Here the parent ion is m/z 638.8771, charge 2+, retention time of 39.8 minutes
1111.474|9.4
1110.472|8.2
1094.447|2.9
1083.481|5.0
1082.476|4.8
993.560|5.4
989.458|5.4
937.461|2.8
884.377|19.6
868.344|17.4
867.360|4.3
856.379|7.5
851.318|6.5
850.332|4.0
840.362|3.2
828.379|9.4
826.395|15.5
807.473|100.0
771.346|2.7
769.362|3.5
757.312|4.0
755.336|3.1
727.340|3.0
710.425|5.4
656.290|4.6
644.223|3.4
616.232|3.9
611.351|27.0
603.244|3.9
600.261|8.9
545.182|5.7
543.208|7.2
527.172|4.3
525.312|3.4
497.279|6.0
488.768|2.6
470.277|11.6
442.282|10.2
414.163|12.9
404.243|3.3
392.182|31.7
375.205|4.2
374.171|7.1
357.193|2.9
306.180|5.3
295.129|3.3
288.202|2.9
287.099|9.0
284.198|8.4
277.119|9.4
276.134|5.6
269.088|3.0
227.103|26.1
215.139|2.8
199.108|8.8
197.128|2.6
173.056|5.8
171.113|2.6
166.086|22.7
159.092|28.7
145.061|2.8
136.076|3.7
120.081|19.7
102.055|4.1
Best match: LGLWPVPPELR
Confidence: 99%
Elemental formula: C62H97N15O14 | Calculated monoisotopic mass: 1275.7339 Da | Precursor error: +4.5 ppm | Order not shown by the fragments: L1-G2, P7-E9, L10-R11
Assignments: 102.055 is imm(E) | 159.092 is imm(W) | 171.113 is b2 | 284.198 is b3 | 288.202 is y2 | 306.180 is y5(2+) | 357.193 is GLW internal | 404.243 is y7(2+) | 442.282 is a4 | 470.277 is b4 | 488.768 is y8-NH3(2+) | 497.279 is y8(2+) | 611.351 is y5 | 710.425 is y6 | 807.473 is y7 | 993.560 is y8

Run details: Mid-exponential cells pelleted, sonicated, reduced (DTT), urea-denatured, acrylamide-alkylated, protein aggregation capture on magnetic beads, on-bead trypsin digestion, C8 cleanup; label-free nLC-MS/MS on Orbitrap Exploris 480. Proteins were digested with trypsin. Instrument = Orbitrap Exploris 480; fragmentation = HCD.